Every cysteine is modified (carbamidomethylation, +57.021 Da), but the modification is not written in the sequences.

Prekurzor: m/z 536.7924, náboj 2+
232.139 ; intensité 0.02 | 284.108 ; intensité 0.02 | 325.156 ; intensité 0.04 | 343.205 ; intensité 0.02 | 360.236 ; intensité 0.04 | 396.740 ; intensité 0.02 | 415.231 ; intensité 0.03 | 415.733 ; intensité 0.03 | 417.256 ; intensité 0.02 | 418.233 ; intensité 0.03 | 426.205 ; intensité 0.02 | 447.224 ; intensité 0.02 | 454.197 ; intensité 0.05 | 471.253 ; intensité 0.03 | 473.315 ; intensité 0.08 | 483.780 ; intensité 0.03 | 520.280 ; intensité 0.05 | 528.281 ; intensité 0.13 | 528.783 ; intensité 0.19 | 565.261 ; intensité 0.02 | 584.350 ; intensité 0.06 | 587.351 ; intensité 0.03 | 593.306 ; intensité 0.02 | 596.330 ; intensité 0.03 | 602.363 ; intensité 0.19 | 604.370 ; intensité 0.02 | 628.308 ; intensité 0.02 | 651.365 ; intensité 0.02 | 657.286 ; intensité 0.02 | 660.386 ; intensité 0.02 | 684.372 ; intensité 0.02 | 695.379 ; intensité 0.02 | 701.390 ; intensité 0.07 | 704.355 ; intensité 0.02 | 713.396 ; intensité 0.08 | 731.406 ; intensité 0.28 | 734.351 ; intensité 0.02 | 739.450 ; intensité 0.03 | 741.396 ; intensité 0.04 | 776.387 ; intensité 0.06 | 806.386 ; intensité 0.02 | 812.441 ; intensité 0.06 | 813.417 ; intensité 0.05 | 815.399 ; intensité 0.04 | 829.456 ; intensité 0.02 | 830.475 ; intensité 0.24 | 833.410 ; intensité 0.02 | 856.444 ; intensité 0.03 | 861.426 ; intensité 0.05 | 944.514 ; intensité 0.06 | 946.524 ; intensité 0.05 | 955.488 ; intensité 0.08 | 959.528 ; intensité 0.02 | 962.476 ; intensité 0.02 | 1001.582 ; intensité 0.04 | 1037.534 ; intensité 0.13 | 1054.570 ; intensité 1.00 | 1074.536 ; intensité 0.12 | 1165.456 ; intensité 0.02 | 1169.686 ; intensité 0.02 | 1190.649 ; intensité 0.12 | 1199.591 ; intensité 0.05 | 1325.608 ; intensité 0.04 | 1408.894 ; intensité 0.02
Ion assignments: 232.139 y2, 325.156 b3-17, 343.205 y3-17, 360.236 y3, 415.733 y7(2+), 454.197 b4-17, 473.315 y4, 528.281 precursor-17(2+), 584.350 y5-18, 602.363 y5, 713.396 y6-18, 731.406 y6, 830.475 y7, 944.514 y8
Proposed peptides:
  QNVEELKGR, probability 99%
PTMs: none | Molecular formula: C44H77N15O16 | Calculated mass: 1071.5673 Da | Precursor mass error: +2.8 ppm | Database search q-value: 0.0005 | Precursor neutral mass: 1071.570 Da | Stretches of unproven order: G8-R9

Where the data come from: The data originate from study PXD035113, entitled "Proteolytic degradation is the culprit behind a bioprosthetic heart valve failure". organism=Homo sapiens. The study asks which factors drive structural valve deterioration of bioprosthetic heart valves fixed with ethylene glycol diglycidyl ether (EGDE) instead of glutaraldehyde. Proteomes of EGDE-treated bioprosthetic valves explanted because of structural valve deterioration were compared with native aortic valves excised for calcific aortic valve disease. Proteolysis: trypsin. The mass spectrometer used for acquisition was maXis.